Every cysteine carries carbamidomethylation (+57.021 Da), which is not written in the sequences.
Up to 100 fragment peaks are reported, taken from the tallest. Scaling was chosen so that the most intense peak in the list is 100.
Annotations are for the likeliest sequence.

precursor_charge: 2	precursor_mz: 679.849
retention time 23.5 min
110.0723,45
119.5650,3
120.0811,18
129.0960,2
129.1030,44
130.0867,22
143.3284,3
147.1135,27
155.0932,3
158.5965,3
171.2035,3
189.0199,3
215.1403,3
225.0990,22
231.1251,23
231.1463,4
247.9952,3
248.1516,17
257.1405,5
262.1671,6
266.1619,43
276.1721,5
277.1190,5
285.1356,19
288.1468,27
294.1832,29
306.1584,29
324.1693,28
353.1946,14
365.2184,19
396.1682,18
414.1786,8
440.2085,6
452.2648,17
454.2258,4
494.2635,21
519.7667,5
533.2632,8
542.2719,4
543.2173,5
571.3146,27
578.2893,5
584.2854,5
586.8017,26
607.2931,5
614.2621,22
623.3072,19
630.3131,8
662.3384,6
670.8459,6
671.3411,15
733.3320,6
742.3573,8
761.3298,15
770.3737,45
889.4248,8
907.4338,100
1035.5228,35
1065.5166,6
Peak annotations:
y1	147.1135
y2	294.1832
y3	365.2184
y4	494.2635
y5	623.3072
y6	770.3737
y7	907.4338
y7^2	454.2258
y8	1035.5228
y9^2	586.8017
y10^2	630.3131
b3	324.1693
b4	452.2648
b9	1065.5166
b9^2	533.2632
y1-H2O	129.1030
y1-NH3	130.0867
y2-H2O	276.1721
y7-H2O	889.4248
y9-NH3^2	578.2893
b3-H2O	306.1584
b5-H2O	571.3146
precursor-H2O^2	670.8459
precursor-NH3^2	671.3411
internal-SH	225.0990
internal-HF-CO	257.1405
internal-HK	266.1619
internal-FE	277.1190
internal-HF	285.1356
internal-SHK	353.1946
internal-HFE-H2O	396.1682
internal-HFE	414.1786
internal-KHFE	542.2719
Imm-H	110.0723
Imm-F	120.0811
Top hit: VSHKHFEEAFK
Conf.: 99%
Molecular formula: C63H91N17O17
Taxon: Homo sapiens
Residues the ladder does not order: none

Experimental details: The sample is from Homo sapiens. Protease for the digest: trypsin. Spectra were acquired by HCD fragmentation.